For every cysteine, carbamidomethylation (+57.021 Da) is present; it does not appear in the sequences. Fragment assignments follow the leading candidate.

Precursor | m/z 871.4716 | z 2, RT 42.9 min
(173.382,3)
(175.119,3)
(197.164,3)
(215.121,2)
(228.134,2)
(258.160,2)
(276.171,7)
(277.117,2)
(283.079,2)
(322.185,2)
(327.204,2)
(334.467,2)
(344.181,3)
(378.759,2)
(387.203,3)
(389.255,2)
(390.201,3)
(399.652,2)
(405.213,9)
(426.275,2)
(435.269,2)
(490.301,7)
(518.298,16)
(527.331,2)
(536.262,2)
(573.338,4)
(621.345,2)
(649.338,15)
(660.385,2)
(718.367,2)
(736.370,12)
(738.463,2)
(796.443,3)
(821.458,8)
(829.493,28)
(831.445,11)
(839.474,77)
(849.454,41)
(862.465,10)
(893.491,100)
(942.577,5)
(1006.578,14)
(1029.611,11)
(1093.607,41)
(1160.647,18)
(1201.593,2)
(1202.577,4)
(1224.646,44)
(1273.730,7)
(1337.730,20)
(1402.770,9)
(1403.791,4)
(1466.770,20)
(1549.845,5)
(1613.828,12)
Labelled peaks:
y1 +R	175.12
y2 +F	322.19
y3 +L	435.27
y6 +TLM[Oxidation]	796.44
y7 +P	893.49
y8 +I	1006.58
y9 +S	1093.61
y10 +M	1224.65
y11 +I	1337.73
y12 +E	1466.77
y13 +F	1613.83
b2 +KF	276.17
b3 +E	405.21
b4 +I	518.30
b5 +M	649.34
b6 +S	736.37
b7 +I	849.45
b10 +PTL	1160.65
y7-CH4SO	829.49
y8-CH4SO	942.58
y9-CH4SO	1029.61
y11-CH4SO	1273.73
y12-CH4SO	1402.77
y13-CH4SO	1549.85
b2-H2O	258.16
b3-H2O	387.20
b7-H2O	831.45
a4	490.30
a5	621.35
a7	821.46
parent-CH4SO²⁺	839.47
parent-H2O²⁺	862.47
FE internal	277.12
FEI internal	390.20
Peptide: KFEIMSIPTLM[Oxidation]LFR (confidence 99%)
Modifications: oxidation on M11 | Formula: C81H132N18O20S2 | Precursor mass error: -1.2 ppm | Share of listed intensity explained: 92% | Bonds covered: 12 of 13 | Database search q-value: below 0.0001 | Protein match: Thioredoxin (trxA2, A0A0D8FT52) | Position in protein: 70-83 | Species: Ferrimicrobium acidiphilum

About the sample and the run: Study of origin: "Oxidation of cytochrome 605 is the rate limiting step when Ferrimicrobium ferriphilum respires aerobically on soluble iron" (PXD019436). The biological source of the sample is Ferrimicrobium acidiphilum DSM 19497. The sample: strain: DSM 19497; material: cells. The digesting enzyme was trypsin. Spectra were acquired by HCD fragmentation; the instrument was Orbitrap Fusion.